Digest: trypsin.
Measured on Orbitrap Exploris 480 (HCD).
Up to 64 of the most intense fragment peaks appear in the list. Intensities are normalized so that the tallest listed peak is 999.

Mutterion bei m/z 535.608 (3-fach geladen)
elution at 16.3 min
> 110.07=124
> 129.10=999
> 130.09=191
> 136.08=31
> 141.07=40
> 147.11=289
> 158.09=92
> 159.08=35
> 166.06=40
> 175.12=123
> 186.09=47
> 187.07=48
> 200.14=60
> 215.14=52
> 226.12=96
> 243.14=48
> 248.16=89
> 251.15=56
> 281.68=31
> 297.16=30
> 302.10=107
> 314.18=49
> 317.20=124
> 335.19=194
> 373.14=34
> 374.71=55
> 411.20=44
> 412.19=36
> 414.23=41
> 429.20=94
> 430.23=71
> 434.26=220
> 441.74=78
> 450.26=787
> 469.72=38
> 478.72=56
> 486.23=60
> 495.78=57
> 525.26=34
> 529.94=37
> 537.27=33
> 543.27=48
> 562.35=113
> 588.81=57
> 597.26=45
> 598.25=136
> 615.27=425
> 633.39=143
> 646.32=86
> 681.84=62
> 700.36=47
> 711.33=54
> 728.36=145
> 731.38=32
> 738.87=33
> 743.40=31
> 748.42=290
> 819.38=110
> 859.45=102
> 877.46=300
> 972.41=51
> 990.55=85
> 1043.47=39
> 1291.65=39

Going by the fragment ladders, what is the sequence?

Precursor (3+) at m/z 535.608: neutral mass 1603.802 Da.

y fragments, read from the C-terminus, starting with one water and one proton (19.018):
y1 147.11: +128.09 = K
y2 248.16: +101.05 = T
y3 335.19: +87.03 = S
y4 434.26: +99.07 = V
y5 562.35: +128.09 = K
y6 633.39: +71.04 = A
y7 748.42: +115.03 = D
y8 877.46: +129.04 = E
y9 990.55: +113.09 = L/I
y(n) 1291.65: +301.10 = a gap that fits D + W (order open)
The whole peptide (MH+) lies 313.16 above the last y ion, matching a stretch that the mass alone does not identify

b series, read from the N-terminus, beginning at a proton (1.007):
b(n) 314.18: +313.17 = a stretch that the mass alone does not identify
b(n) 429.20: +115.02 = possibly D
b(n) 486.23: +57.03 = G
b(n) 615.27: +129.04 = E
b(n) 728.36: +113.09 = L/I
b(n) 1043.47: +315.11 = a gap that fits E + W (order open)

That gives (313.17 Da)(115.02 Da)GELEDAKVSTK; these steps do not settle the rest. L = Leu or Ile.

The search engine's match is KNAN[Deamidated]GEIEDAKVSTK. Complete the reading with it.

The gap of 313.17 is KNA, calculated 313.175.
The gap of 115.02 is N[Deamidated], calculated 115.027.
Whole peptide: calculated 1603.805 Da, measured 1603.802.

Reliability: 99%
Ion assignments:
147.11: y1
248.16: y2
335.19: y3
434.26: y4
562.35: y5
281.68: y5++
633.39: y6
317.20: y6++
748.42: y7
374.71: y7++
877.46: y8
990.55: y9
495.78: y9++
588.81: y11++
1291.65: y12
646.32: y12++
681.84: y13++
738.87: y14++
314.18: b3
429.20: b4
486.23: b5
615.27: b6
728.36: b7
1043.47: b10
129.10: y1-H2O
130.09: y1-NH3
859.45: y8-H2O
430.23: y8-H2O++
226.12: b2-NH3
297.16: b3-NH3
411.20: b4-H2O
597.26: b6-H2O
598.25: b6-NH3
711.33: b7-NH3
700.36: a7
529.94: precursor-NH3+++
158.09: internal NA-CO
159.08: internal AN[Deamidated]-CO
186.09: internal NA
187.07: internal AN[Deamidated]
200.14: internal AK
302.10: internal N[Deamidated]GE
373.14: internal AN[Deamidated]GE
414.23: internal DAKV